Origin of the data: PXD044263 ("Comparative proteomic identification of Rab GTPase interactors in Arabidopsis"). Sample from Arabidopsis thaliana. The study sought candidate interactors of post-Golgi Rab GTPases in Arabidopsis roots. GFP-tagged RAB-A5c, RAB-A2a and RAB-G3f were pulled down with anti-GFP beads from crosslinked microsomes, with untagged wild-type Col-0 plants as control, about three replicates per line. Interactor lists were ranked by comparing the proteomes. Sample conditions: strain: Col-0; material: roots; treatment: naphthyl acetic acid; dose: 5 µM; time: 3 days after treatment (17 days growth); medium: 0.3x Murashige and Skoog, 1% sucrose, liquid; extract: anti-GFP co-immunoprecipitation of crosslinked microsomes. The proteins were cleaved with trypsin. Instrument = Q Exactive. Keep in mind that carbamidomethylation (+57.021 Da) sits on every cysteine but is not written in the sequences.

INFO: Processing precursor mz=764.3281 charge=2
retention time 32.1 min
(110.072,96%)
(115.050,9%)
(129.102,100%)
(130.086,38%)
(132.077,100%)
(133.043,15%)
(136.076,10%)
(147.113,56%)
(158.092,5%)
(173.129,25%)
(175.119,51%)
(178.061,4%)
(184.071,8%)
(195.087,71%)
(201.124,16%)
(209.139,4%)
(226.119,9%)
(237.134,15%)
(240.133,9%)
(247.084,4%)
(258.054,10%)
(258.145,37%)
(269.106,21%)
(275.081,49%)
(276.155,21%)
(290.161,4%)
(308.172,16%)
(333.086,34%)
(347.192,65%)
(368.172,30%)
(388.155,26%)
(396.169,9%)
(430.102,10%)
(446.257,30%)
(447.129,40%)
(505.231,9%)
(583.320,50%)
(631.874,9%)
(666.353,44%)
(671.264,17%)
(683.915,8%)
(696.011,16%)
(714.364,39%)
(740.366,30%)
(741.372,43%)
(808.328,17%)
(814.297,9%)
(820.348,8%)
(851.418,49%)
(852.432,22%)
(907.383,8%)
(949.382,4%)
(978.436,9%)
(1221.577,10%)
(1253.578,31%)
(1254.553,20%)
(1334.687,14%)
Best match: NCGDMVHMHVAEK
Certainty: confident
Also possible: none found
PTMs: only the fixed ones | Chemical formula: C61H98N20O20S3 | Monoisotopic mass: 1526.6428 Da | Share of listed intensity explained: 58% | Bond coverage: 9 of 12 | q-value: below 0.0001 | Neutral mass: 1526.642 Da | Order not fixed by the main ion series: N1-C2, G3-D4, M5-V6
Ions assigned:
* 129.10 = y1-H2O
* 110.07 = imm H
* 347.19 = y3
* 147.11 = y1
* 583.32 = y5
* 275.08 = b2
* 851.42 = y7
* 447.13 = b4
* 714.36 = y6
* 130.09 = y1-NH3
* 258.15 = y2-H2O
* 333.09 = int CGD
* 1253.58 = y11
* 446.26 = y4
* 368.17 = int MVH
* 276.16 = y2
* 269.11 = int HM
* 308.17 = int HVA
* 237.13 = int VH
* 133.04 = imm C(cam)
* 430.10 = b4-NH3
* 258.05 = b2-NH3
* 505.23 = int VHMH
* 814.30 = b7
* 247.08 = a2
* 209.14 = int VH-CO